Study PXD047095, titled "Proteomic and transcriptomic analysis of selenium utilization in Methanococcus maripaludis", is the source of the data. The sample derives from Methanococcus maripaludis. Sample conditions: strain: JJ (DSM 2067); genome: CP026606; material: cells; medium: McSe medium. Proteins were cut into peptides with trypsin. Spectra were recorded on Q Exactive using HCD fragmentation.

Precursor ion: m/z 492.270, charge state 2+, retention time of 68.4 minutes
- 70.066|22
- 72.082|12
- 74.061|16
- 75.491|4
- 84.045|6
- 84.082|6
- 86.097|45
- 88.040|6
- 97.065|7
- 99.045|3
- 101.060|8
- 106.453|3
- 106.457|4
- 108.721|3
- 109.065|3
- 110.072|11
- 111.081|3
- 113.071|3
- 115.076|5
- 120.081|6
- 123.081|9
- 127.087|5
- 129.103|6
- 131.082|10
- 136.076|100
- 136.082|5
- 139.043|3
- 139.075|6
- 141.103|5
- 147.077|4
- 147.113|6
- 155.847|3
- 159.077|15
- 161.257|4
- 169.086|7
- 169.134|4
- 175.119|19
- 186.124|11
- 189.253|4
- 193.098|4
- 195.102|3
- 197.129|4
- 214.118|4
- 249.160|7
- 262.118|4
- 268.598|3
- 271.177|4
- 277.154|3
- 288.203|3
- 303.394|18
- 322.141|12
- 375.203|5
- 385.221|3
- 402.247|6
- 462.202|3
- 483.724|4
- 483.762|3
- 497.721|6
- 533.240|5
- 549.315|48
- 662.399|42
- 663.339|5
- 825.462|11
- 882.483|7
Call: TGYLFNIR (almost certain, 99%)
Calculated mass: 982.5236 Da
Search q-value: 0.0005
Protein match: Large ribosomal subunit protein uL16 (rpl10e, Q6LXR0)
Protein positions: 80-87
Organism: Methanococcus maripaludis
Matched peaks: 175.12 -> y1+; 288.20 -> y2+; 402.25 -> y3+; 549.32 -> y4+; 662.40 -> y5+; 825.46 -> y6+; 882.48 -> y7+; 159.08 -> b2+; 322.14 -> b3+; 271.18 -> y2-NH3+; 385.22 -> y3-NH3+; 74.06 -> a1+; 131.08 -> a2+; 249.16 -> int(YL-CO); 262.12 -> int(FN); 277.15 -> int(YL); 375.20 -> int(LFN); 86.10 -> immonium L/I; 120.08 -> immonium F; 136.08 -> immonium Y